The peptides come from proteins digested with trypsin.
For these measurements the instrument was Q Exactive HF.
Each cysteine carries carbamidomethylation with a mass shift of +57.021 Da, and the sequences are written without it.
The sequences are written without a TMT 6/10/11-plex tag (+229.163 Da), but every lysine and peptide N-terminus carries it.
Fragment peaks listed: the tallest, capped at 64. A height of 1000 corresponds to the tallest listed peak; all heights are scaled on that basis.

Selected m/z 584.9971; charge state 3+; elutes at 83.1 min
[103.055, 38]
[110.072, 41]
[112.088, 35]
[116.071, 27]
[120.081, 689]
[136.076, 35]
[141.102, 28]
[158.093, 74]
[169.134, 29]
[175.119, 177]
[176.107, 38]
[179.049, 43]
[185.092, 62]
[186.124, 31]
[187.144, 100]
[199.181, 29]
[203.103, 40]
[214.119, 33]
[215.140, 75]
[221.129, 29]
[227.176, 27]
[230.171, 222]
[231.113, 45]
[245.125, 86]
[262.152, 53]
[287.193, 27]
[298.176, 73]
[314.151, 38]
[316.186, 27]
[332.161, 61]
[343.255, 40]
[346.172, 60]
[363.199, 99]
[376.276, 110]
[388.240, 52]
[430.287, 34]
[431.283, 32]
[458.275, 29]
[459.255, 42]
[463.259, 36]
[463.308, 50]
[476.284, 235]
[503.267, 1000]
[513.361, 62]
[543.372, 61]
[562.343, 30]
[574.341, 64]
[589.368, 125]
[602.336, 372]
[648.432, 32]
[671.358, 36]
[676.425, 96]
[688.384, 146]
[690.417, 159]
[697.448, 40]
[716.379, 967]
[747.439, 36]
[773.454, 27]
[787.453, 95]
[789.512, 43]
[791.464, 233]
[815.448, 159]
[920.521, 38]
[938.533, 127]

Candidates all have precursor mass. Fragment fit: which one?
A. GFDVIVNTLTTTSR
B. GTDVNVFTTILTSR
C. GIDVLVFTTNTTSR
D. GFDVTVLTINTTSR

B, namely GTDVNVFTTILTSR.

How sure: confident, 99%
Annotated peaks:
Imm-R-NH3	112.088
Imm-F	120.081
y1-NH3	158.093
y1	175.119
TT-H2O internal	185.092
VN-CO internal	186.124
TI-CO internal	187.144
IL-CO internal	199.181
TT internal	203.103
VN internal	214.119
TI internal	215.140
IL internal	227.176
intact tag	230.171
y2-NH3	245.125
y2	262.152
b1	287.193
TTI-H2O internal	298.176
TTI internal	316.186
y3-NH3	346.172
y3	363.199
b2	388.240
y4-H2O	458.275
y4-NH3	459.255
FTTI internal	463.259
y4	476.284
b3	503.267
a4	574.341
y5	589.368
b4	602.336
a5	688.384
y6	690.417
b5	716.379
y7-H2O	773.454
a6	787.453
y7	791.464
b6	815.448
y8-H2O	920.521
y8	938.533